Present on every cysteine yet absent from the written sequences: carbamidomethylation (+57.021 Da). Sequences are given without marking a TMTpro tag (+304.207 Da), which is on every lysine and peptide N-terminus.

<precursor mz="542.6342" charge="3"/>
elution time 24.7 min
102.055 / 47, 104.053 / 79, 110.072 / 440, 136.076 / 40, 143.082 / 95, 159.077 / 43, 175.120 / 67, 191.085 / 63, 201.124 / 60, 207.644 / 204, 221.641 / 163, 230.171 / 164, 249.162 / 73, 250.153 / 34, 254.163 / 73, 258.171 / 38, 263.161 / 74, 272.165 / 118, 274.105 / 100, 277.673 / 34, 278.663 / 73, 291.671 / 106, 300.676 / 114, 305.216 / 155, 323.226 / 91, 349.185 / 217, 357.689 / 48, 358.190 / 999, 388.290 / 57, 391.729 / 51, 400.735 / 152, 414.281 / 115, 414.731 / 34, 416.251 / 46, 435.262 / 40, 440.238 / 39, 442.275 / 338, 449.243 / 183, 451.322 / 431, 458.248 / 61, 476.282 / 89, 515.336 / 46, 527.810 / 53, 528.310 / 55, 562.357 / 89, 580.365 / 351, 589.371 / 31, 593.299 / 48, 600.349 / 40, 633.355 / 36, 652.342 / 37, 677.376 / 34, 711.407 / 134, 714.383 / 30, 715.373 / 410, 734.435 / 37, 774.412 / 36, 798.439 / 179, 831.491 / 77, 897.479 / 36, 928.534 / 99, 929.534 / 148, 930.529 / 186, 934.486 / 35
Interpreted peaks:
102.06 → immonium E
104.05 → immonium M
110.07 → immonium H
159.08 → internal TG
201.12 → internal IS
221.64 → b1 2+
263.16 → b2-H2O 2+
272.17 → b2 2+
274.11 → internal TGD
291.67 → b3-H2O 2+
300.68 → b3 2+
305.22 → tag ion
349.19 → b4-H2O 2+
358.19 → b4 2+
414.28 → a1
414.73 → b5 2+
442.28 → b1
449.24 → b6-H2O 2+
451.32 → y1
458.25 → b6 2+
562.36 → y2-H2O
580.37 → y2
600.35 → b3
711.41 → y3
715.37 → b4
798.44 → y4
897.48 → b6-H2O
Candidate: HTGDISMEK
How sure: 99%
Elemental formula: C57[13C]14H118N14[15N]4O22S; Calculated monoisotopic mass: 1624.8740 Da; Precursor mass error: +4.2 ppm; Share of listed intensity explained: 67%; Bonds covered: 8 of 8; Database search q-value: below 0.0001; Protein: Serine/threonine-protein kinase N1 (Pkn1, P70268); Protein positions: 547-555; Taxon: Mus musculus; Residues whose order the peaks leave open: none

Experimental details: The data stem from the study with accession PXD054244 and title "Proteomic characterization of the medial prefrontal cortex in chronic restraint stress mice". Material from Mus musculus was analysed. Experimental condition: material: medial prefrontal cortex. Protein cleavage by trypsin. The instrument in this experiment was Orbitrap Fusion Lumos.